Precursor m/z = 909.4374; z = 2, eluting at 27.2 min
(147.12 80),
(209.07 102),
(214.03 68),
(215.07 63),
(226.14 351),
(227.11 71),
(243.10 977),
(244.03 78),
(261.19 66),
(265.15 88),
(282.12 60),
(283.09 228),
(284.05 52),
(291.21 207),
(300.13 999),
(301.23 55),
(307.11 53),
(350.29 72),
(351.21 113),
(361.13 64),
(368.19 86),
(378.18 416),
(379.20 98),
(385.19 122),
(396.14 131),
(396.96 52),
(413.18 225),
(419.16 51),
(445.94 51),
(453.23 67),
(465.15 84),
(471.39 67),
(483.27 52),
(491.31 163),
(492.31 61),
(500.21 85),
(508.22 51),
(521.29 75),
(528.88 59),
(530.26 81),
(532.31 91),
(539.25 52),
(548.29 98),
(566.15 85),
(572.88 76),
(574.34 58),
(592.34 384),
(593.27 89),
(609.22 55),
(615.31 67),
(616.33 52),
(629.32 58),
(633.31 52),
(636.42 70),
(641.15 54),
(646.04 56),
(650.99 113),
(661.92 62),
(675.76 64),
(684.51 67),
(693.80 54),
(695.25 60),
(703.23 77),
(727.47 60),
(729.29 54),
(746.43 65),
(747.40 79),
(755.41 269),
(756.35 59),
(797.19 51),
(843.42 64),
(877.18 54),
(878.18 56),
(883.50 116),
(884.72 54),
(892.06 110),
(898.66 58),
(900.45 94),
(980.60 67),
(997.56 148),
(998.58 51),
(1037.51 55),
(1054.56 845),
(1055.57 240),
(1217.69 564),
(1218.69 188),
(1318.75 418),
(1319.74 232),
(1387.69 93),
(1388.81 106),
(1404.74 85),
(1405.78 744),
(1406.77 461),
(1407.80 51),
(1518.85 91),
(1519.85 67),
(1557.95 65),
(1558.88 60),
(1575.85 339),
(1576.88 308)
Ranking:
- NQGLSTYGNQYTLSGSK | almost certain
Calculated mass: 1816.8592 Da
Error: +0.6 ppm
Intensity explained: 74%
Bond coverage: 14 of 16
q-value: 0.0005
Stretches of unproven order: N1-Q2, G15-S16
Peak labels:
300.13 → b3
243.10 → b2
1054.56 → y10
1405.78 → y13
1217.69 → y11
1406.77 → y13 isotope
1318.75 → y12
378.18 → y4
592.34 → y6
226.14 → b2-NH3
1575.85 → y15
1576.88 → y15 isotope
755.41 → y7
1055.57 → y10 isotope
1319.74 → y12 isotope
283.09 → b3-NH3
413.18 → b4
291.21 → y3
1218.69 → y11 isotope
491.31 → y5
997.56 → y9
396.14 → b4-NH3
385.19 → a4
883.50 → y8
650.99 → y12-H2O++
379.20 → y4 isotope
900.45 → precursor-H2O++
1387.69 → y13-H2O
1518.85 → y14
593.27 → y6 isotope
500.21 → b5
147.12 → y1
747.40 → b7-NH3
980.60 → y9-NH3
1519.85 → y14 isotope
746.43 → b7-H2O
361.13 → y4-NH3
492.31 → y5 isotope
282.12 → b3-H2O
756.35 → y7 isotope
574.34 → y6-H2O
1037.51 → y10-NH3
483.27 → b5-NH3
998.58 → y9 isotope

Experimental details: Protein digestion was performed with trypsin. Tandem mass spectra were obtained on LTQ Orbitrap Elite by means of HCD fragmentation. Low-resolution MS/MS; allow 0.5 m/z on fragment masses.